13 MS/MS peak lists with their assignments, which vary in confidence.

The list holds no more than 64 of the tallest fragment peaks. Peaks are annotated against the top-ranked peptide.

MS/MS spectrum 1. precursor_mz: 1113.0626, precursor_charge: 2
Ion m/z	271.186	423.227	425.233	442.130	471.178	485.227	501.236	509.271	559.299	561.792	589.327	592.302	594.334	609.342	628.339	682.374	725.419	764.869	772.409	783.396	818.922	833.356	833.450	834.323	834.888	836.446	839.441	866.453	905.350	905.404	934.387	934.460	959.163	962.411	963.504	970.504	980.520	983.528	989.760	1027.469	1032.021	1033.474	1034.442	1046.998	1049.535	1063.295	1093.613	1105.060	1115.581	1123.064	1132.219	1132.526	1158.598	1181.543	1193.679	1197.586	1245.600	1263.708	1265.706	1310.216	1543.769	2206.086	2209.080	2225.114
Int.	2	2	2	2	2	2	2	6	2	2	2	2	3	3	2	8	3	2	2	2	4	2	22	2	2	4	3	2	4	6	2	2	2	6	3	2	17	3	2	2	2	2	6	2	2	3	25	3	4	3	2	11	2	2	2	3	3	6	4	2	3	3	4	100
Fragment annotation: y4 (509.27) | y7 +PNI (833.45) | y8 +F (980.52) | y9 +L (1093.61) | y11 +AV (1263.71) | b6 (682.37) | b8 +C(+47.98)E (962.41) | b10 +AV (1132.53) | b11 +L (1245.60) | y8-NH3 (963.50) | b4-NH3 (423.23) | precursor (2225.11)
Putative IDs:
* KPVDIEC(+47.98)EAVLFPNISFQK (tentative)

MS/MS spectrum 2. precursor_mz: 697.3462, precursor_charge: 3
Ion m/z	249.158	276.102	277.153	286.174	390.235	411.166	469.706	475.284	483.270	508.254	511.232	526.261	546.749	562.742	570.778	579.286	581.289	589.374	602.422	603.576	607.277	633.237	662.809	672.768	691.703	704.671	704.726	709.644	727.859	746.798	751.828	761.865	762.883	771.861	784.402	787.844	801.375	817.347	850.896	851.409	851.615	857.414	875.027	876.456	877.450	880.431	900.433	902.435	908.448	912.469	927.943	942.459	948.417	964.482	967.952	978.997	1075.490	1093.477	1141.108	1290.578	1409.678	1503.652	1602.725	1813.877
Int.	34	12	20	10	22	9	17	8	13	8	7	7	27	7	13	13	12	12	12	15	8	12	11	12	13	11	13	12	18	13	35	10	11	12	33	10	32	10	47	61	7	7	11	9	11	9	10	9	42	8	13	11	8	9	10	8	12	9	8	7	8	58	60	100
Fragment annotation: y2 +PC(+57.02) (276.10) | y9(2+) (546.75) | y13(2+) (751.83) | y14(2+) +V (801.38) | y15(2+) +V (850.90) | y16 +I (1813.88) | b2 +YL (277.15) | b3 +I (390.24) | y9-NH3 (1075.49) | a2 (249.16)
Putative IDs:
* YLIVVTDGHPLEGYKEPC(+57.02) (leaning)

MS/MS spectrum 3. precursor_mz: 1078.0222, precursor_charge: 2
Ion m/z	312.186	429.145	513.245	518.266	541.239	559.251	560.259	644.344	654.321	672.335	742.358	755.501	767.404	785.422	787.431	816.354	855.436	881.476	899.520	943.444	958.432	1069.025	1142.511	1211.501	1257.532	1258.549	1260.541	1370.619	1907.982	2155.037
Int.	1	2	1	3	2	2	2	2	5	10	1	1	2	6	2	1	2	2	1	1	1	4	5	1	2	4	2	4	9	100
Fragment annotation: y5 (518.27) | y11 (1142.51) | y12 +N(+0.98) (1257.53) | y13 +L (1370.62) | y14(2+) +L (742.36) | y16(2+) +LL (855.44) | y18 +PT (1907.98) | b5 (559.25) | b6 +L (672.34) | b7 +L (785.42) | b5-H2O (541.24) | b6-H2O (654.32) | b7-H2O (767.40) | a6 (644.34) | precursor-H2O(2+) (1069.03) | precursor (2155.04)
Putative IDs:
* C(+57.02)SPTLLLLN(+0.98)GQAAC(+57.02)HSAQGR (fairly confident)
Modifications: carbamidomethylation on C1, deamidation on N9 and carbamidomethylation on C14
Theoretical neutral mass: 2154.0310 Da
Precursor mass error: -0.5 ppm
Organism: Mus musculus

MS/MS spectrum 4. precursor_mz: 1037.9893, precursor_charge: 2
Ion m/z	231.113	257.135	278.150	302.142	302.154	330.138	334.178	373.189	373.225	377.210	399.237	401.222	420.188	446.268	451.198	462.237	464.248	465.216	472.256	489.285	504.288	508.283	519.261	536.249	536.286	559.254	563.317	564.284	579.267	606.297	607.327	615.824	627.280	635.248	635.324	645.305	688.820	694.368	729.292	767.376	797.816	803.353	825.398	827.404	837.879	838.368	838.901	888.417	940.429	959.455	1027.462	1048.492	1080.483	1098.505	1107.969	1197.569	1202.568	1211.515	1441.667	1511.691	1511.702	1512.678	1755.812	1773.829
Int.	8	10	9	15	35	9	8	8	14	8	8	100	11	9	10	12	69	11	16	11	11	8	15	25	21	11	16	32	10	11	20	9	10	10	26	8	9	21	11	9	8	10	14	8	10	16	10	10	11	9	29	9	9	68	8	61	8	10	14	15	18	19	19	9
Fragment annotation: y2 +MK (278.15) | y4 +SV (464.25) | y5 +V (563.32) | y6 +M (694.37) | y7 +M (825.40) | y8 +D (940.43) | y9 +S (1027.46) | y10 +A (1098.51) | y11 +V (1197.57) | y14 +AN(+0.98)Q (1511.69) | y15(2+) +Y (837.88) | y16 +V (1773.83) | b3 +GLM (302.15) | b4 +V (401.22) | b5 +Y (564.28) | b6 +A (635.32) | b14 (1512.68) | y10-H2O (1080.48) | y16-H2O (1755.81) | b9-H2O (959.46) | a4 (373.23) | a5 (536.29) | a6 (607.33) | int(VYA) (334.18) | int(MVYA) (465.22)
Putative IDs:
* GLMVYAN(+0.98)QVASDMMVSVMK (fairly confident)
* GLMVYANQ(+0.98)VASDMMVSVMK (doubtful)
The doubt is over which residue is modified.
Modifications: deamidation on N7
Theoretical neutral mass: 2073.9607 Da
Precursor mass error: +1.6 ppm

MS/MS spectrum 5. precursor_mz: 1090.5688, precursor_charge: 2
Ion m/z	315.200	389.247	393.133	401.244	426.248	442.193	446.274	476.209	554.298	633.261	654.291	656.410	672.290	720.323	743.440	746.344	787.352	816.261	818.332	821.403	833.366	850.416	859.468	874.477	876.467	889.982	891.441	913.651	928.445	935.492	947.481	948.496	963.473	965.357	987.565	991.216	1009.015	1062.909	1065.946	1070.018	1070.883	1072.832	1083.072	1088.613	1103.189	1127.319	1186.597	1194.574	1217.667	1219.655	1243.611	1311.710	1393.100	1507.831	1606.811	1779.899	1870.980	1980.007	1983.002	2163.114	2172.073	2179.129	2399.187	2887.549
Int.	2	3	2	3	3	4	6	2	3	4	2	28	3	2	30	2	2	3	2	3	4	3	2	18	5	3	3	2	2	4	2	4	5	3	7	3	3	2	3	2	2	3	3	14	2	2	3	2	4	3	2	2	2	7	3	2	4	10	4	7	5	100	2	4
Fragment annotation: y3 +ITR (389.25) | y4 +G (446.27) | y6 +PL (656.41) | y7 +S (743.44) | y8 +M (874.48) | y9 +L (987.57) | y10 +T (1088.61) | y11 +E (1217.67) | y16 (1779.90) | y18 +IS (1980.01) | b4 (401.24) | b9 (963.47) | b6-H2O (554.30) | b8-NH3 (833.37)
Putative IDs:
* LSISGNYN(+0.98)LETLMSPLGITR (tentative)
* LSISGN(+0.98)YNLETLMSPLGITR (tentative)
The doubt is over which residue is modified.
Organism: Mus musculus

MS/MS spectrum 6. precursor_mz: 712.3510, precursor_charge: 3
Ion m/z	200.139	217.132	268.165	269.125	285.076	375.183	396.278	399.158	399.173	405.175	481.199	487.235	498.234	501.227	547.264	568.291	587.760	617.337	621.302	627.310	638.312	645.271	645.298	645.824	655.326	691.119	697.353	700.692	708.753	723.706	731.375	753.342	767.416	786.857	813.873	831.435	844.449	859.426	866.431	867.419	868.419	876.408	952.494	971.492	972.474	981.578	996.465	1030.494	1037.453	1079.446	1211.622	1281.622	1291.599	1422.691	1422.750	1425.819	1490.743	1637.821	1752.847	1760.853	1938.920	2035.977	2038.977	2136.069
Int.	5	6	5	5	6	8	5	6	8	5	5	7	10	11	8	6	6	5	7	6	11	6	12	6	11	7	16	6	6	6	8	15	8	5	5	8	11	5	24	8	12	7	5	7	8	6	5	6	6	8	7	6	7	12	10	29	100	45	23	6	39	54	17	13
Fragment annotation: y6 (753.34) | y7 +L (866.43) | y12(2+) (697.35) | y13 +P (1490.74) | y14 +F (1637.82) | y15 +D (1752.85) | y16 +W (1938.92) | y17 +P (2035.98) | b4 (498.23) | b5 +F (645.30) | b15 (1760.85) | y15-NH3(2+) (868.42) | b9-H2O (1037.45)
Putative IDs:
* VPWDFPPDTTLLDLQNNK + a sodium ion in place of a proton (+21.982 Da) (site open) (fairly confident)
Organism: Mus musculus

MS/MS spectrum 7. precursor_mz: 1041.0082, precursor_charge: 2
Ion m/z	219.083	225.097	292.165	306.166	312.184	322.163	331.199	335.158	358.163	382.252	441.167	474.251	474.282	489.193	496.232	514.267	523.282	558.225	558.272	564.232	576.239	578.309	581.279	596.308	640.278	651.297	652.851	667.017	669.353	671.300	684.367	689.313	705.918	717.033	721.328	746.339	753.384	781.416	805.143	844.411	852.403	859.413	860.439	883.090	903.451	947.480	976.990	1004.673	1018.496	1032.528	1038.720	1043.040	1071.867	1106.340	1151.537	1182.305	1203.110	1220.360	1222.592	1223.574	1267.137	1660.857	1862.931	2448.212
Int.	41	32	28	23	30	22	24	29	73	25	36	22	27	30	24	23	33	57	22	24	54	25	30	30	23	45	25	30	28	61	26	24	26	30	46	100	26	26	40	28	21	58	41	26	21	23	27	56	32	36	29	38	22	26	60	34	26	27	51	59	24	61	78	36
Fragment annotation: y7 (721.33) | y11 (1151.54) | y12 +A (1222.59) | y15(2+) +LGI (753.38) | y18 +LED (1862.93) | b2 +SM (219.08) | b5 +LED (576.24) | b6 +L (689.31) | b7 +G (746.34) | b8 +I (859.41) | b5-H2O (558.23) | b6-H2O (671.30) | int(LED) (358.16)
Putative IDs:
* SMLEDLGIAESTIAEETSGK (leaning)

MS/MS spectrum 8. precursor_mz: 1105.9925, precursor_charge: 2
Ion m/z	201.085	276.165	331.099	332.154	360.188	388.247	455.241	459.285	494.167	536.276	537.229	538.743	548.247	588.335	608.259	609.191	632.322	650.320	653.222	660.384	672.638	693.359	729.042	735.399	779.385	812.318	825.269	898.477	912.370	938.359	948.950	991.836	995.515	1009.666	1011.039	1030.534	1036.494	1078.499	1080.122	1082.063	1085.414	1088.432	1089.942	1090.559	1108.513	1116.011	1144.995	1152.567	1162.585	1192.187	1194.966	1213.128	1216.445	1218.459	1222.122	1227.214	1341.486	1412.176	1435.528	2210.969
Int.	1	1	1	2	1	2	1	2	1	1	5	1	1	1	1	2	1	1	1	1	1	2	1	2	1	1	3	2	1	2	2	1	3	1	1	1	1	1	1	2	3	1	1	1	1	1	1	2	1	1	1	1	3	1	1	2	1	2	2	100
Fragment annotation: y3 +IQK (388.25) | y4 +A (459.29) | y5 +E (588.34) | y6 +F (735.40) | y7 +Y (898.48) | y8 +P (995.52) | b3 +M(+15.99)S(-18.01)N (331.10) | b4 +Y (494.17) | b5 +D (609.19) | b7 +TD (825.27) | b8 +L (938.36) | b9 +F (1085.41) | b10 +M (1216.45) | precursor (2210.97)
Putative IDs:
* M(+15.99)S(-18.01)NYDTDLFMPYFEAIQK (doubtful)
* M(+15.99)SNYD(-18.01)TDLFMPYFEAIQK (doubtful)
The doubt is over which residue is modified.

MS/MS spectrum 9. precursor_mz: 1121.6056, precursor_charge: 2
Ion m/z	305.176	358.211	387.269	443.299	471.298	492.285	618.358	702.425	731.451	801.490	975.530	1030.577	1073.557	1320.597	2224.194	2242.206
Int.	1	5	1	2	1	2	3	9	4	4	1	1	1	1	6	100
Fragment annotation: y4 (492.29) | y6 +PL (702.43) | y7 +V (801.49) | y9 +ND (1030.58) | b3 +PFL (358.21) | b4 +I (471.30) | b5 +F (618.36) | b6 +I (731.45) | a4 (443.30)
Putative IDs:
* PFLIFIQDHTNDVPLFLGR (fairly confident)
Modifications: none
Theoretical neutral mass: 2241.1946 Da
Precursor mass error: +0.9 ppm
Organism: Mus musculus

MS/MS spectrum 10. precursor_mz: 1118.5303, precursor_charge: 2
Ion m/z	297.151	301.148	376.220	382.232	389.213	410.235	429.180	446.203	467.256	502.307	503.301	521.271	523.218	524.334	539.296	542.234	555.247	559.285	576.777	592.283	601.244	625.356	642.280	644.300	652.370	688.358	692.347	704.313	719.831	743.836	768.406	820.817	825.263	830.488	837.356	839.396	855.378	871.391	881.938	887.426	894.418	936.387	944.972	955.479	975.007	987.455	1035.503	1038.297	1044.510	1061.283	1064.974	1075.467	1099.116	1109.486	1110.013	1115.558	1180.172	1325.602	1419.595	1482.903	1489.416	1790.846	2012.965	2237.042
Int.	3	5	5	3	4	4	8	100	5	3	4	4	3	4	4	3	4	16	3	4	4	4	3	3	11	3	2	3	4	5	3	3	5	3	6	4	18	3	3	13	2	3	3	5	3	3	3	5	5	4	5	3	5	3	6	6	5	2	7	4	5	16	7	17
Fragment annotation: y4 (446.20) | y5 +L (559.29) | b4 (523.22) | b7 +FGQ (855.38) | b14(2+) (839.40) | b15 +L (1790.85) | y4-NH3 (429.18) | b7-H2O (837.36) | b10-NH3 (1109.49) | b12-NH3 (1419.60) | b15-NH3(2+) (887.43) | b18-NH3(2+) (1035.50) | precursor-NH3(2+) (1110.01) | int(LPQA) (410.24) | int(QLPQ) (467.26)
Putative IDs:
* EQQHFGQPSSYFLQLPQAM (tentative)

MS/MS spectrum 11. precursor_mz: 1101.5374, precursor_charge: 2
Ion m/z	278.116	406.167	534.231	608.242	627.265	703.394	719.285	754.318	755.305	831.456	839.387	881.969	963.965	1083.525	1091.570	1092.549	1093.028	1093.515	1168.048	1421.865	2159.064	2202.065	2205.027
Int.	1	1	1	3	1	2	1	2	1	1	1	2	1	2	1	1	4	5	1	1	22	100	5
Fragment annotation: y7 (703.39) | b3 +GYG (278.12) | b8 (754.32) | b6-H2O (608.24) | precursor-H2O(2+) (1092.55) | precursor-NH3(2+) (1093.03) | precursor (2202.07)
Putative IDs:
* GYGYGQGAGTLSTDK(+43.01)GESLGIK (doubtful)

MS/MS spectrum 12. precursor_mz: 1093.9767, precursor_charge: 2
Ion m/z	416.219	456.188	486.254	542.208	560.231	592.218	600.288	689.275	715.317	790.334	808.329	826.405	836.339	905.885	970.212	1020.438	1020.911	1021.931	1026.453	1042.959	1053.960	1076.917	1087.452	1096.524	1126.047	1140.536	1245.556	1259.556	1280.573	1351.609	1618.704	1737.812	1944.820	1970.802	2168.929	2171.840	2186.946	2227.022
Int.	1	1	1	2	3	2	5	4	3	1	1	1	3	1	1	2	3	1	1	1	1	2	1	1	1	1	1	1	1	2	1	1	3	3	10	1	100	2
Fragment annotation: y4 (486.25) | y5 +N (600.29) | y6 +N(+0.98) (715.32) | y9 +SSH (1026.45) | y12 +PDL (1351.61) | y18(2+) (1020.44) | b5 (560.23) | b6 +E (689.28) | b7 +F (836.34) | b18(2+) (1020.91) | precursor (2186.95)
Putative IDs:
* FPAEDEFPDLSSHN(+0.98)NHMAK (fairly confident)
* FPAEDEFPDLSSHNN(+0.98)HMAK (doubtful)
The doubt is over which residue is modified.
Modifications: deamidation on N14
Theoretical neutral mass: 2185.9375 Da
Precursor mass error: +0.6 ppm
Organism: Mus musculus

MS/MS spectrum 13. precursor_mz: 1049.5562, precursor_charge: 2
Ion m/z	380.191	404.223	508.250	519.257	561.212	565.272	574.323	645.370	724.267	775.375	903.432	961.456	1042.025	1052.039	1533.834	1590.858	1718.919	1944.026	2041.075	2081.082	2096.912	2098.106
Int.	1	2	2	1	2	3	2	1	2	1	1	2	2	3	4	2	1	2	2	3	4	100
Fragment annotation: y4 (404.22) | y6 +GL (574.32) | y7 +A (645.37) | y17 (1533.83) | y18 +G (1590.86) | y19 +Q (1718.92) | y22 +PGA (1944.03) | y23 +P (2041.08) | b5 (380.19) | b6 +Q (508.25) | b7 +G (565.27) | b11 (903.43) | precursor (2098.11)
Putative IDs:
* GPPGAQGPPGSP(+15.99)GPLGIAGLTGAR (doubtful)

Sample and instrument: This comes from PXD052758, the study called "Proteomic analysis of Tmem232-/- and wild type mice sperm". The sample analysed here came from Mus musculus. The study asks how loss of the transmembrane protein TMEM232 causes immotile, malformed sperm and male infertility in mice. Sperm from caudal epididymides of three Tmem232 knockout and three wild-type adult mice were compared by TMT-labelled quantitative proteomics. The enzyme used for digestion was trypsin. MS used: timsTOF Pro. Multiply charged fragments may be listed at their singly charged m/z, since the data were charge-deconvoluted.